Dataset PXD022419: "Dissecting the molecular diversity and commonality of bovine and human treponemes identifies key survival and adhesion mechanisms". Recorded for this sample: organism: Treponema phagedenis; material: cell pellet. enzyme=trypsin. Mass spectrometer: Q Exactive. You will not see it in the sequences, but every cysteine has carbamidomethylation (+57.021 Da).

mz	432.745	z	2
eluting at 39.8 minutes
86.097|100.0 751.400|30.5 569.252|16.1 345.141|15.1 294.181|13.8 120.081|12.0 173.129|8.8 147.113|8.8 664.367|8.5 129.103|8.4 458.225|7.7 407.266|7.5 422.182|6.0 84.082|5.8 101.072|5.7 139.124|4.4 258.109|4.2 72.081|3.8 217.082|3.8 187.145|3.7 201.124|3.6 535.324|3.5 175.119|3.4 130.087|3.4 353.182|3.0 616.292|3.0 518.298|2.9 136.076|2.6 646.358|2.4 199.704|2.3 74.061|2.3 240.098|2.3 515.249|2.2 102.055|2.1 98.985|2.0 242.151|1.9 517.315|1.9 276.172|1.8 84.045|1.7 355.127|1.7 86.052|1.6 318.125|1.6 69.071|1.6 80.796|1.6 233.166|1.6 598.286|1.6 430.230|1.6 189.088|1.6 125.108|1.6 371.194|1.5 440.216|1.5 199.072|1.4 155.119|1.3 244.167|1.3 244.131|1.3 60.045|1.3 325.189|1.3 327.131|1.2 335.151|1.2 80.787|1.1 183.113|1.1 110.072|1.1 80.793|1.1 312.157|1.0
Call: LSEQLFK
Estimated confidence: 99%
Alternative assignments: none
Molecular formula: C40H65N9O12; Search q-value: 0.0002; From protein: Elongation factor G (fusA, A0A0B7GUM4); Observed mass: 863.475 Da
Assignments: 147.113 (y1), 294.181 (y2), 407.266 (y3), 535.324 (y4), 664.367 (y5), 751.400 (y6), 201.124 (b2), 458.225 (b4), 129.103 (y1-H2O), 130.087 (y1-NH3), 276.172 (y2-H2O), 517.315 (y4-H2O), 518.298 (y4-NH3), 646.358 (y5-H2O), 183.113 (b2-H2O), 312.157 (b3-H2O), 440.216 (b4-H2O), 173.129 (a2), 430.230 (a4), 189.088 (internal-SE-CO), 199.072 (internal-SE-H2O), 217.082 (internal-SE), 240.098 (internal-EQ-H2O), 242.151 (internal-QL), 258.109 (internal-EQ), 327.131 (internal-SEQ-H2O), 345.141 (internal-SEQ), 353.182 (internal-EQL-H2O), 371.194 (internal-EQL), 60.045 (immonium S), 84.045 (immonium E-H2O), 84.082 (immonium K-NH3), 86.097 (immonium L/I), 101.072 (immonium Q), 102.055 (immonium E), 120.081 (immonium F)
Likely co-fragmented peptide: KDGVDTIFSCR, charge 3, m/z 433.21; its peaks: 175.119 (y1), 244.131 (b2), 335.151 (y2), 422.182 (y3), 515.249 (b5), 569.252 (y4), 616.292 (b6)